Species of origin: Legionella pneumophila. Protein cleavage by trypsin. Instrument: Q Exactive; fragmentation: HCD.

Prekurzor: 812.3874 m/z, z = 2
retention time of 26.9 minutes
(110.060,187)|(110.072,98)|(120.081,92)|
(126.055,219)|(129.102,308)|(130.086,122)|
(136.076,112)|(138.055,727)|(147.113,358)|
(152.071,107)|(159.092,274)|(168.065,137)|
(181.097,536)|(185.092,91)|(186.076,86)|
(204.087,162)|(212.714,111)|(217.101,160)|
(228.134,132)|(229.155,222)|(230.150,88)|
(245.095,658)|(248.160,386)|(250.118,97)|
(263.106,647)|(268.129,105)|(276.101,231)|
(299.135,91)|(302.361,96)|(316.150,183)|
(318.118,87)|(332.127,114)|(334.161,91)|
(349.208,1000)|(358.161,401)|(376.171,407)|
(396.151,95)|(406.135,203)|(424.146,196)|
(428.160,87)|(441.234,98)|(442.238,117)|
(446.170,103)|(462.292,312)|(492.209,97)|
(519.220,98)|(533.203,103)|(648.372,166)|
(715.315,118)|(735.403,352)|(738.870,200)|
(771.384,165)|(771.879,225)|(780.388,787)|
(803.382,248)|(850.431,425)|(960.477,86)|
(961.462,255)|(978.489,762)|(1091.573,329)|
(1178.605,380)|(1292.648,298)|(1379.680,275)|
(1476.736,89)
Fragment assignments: {"129.10": "y1-H2O", "130.09": "y1-NH3", "147.11": "y1", "159.09": "imm(W)", "181.10": "b2-CH4SO", "185.09": "int. PS", "217.10": "a2", "230.15": "y2-H2O", "245.10": "b2", "248.16": "y2", "268.13": "b3-CH4SO", "299.14": "int. PSN", "332.13": "b3", "349.21": "y3", "428.16": "b4-H2O", "446.17": "b4", "462.29": "y4", "533.20": "b5", "648.37": "y5", "735.40": "y6", "738.87": "y13^2+", "780.39": "precursor-CH4SO^2+", "803.38": "precursor-H2O^2+", "850.43": "y7", "960.48": "y8-H2O", "961.46": "y8-NH3", "978.49": "y8", "1091.57": "y9", "1178.61": "y10", "1292.65": "y11", "1379.68": "y12", "1476.74": "y13"}
Candidates:
- M[Oxidation]PSNSIQDSWITTK	99%
PTMs: oxidation on M1 | Elemental formula: C69H110N18O25S | Monoisotopic mass: 1622.7610 Da | Explained intensity: 61% | Cleavages seen: 13 of 13 | Precursor neutral mass: 1622.760 Da | Residues the ladder does not order: none